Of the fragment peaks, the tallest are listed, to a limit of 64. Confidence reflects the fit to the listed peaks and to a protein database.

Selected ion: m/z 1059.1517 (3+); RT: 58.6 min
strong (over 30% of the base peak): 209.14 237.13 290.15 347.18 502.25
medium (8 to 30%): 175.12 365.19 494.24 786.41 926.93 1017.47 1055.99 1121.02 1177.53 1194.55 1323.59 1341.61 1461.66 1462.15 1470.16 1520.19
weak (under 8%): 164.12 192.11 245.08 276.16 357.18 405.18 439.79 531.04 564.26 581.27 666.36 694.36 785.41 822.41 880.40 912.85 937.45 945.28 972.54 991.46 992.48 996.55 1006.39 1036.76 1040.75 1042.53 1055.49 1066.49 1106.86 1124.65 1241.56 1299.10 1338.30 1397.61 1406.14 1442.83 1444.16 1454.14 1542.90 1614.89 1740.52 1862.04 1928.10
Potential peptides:
- HVQESLQDEGAEPTGYSAELSSEGIRDDR [probable]
Modified residues: none | Formula: C130H203N39O54 | Calculated mass: 3174.4338 Da | Precursor error: -0.2 ppm | Matched intensity: 67% | Cleavages seen: 13 of 28 | Protein: Ezrin (EZR, P15311) | Organism: Homo sapiens | Neutral mass: 3174.433 Da
Marked peaks: 175.12 [y1] | 209.14 [a2] | 237.13 [b2] | 245.08 [internal DE] | 290.15 [y2] | 347.18 [b3-18] | 357.18 [internal VQE] | 365.19 [b3] | 405.18 [y3] | 494.24 [b4] | 581.27 [b5] | 666.36 [a6] | 694.36 [b6] | 822.41 [b7] | 926.93 [y17^2+] | 937.45 [b8] | 991.46 [y18^2+] | 1017.47 [y9-17] | 1055.49 [y20^2+] | 1066.49 [b9] | 1177.53 [y22^2+] | 1194.55 [b11] | 1241.56 [y23^2+] | 1299.10 [b25-18^2+] | 1323.59 [b12] | 1341.61 [y25^2+] | 1397.61 [y26-17^2+] | 1406.14 [y26^2+] | 1461.66 [y27-17^2+] | 1470.16 [y27^2+]

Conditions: The sample analysed here came from Homo sapiens. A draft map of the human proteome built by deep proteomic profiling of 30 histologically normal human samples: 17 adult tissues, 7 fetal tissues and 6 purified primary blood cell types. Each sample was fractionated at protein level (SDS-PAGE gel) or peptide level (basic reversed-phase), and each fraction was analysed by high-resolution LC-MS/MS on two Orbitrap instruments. Sample details: clinical group: histologically normal; time: fetal; material: brain; extract: basic reversed-phase peptide fractionation; method: basic reversed-phase fractionation, LTQ Orbitrap Elite; fraction: 06. The method of fragmentation was HCD.